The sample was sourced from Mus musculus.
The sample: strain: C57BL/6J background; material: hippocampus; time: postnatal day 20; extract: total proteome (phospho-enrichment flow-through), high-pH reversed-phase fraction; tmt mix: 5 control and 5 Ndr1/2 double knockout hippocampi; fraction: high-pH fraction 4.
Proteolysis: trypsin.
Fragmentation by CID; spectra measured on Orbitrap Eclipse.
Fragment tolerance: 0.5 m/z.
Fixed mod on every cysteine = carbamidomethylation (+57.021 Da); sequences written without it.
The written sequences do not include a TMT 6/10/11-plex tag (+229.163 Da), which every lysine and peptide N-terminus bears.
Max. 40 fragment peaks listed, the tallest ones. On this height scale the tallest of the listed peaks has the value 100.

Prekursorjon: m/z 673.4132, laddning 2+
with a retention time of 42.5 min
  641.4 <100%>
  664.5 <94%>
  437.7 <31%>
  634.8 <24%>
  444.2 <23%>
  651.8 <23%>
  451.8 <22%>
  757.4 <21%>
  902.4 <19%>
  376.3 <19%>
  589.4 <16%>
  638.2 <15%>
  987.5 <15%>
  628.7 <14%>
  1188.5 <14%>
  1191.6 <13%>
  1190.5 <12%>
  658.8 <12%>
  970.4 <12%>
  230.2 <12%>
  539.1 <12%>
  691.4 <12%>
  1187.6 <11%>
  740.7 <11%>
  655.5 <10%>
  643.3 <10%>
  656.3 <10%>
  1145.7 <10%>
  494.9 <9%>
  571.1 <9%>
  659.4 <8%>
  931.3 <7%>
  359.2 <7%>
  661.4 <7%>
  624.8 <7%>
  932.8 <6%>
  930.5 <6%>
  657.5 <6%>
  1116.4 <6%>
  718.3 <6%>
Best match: VDIAEGRK, confident, 98%
Mods: only the fixed ones
Mass error: -0.9 ppm
Share of listed intensity explained: 37%
Backbone bonds with an ion: 4 of 7
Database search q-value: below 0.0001
Measured neutral mass: 1344.812 Da
Peak annotations:
664.5  precursor-H2O++
444.2  b2
451.8  y6++
757.4  b5
902.4  y6
376.3  y1
589.4  y3
970.4  b7
539.1  b3-H2O
359.2  y1-NH3
718.3  y4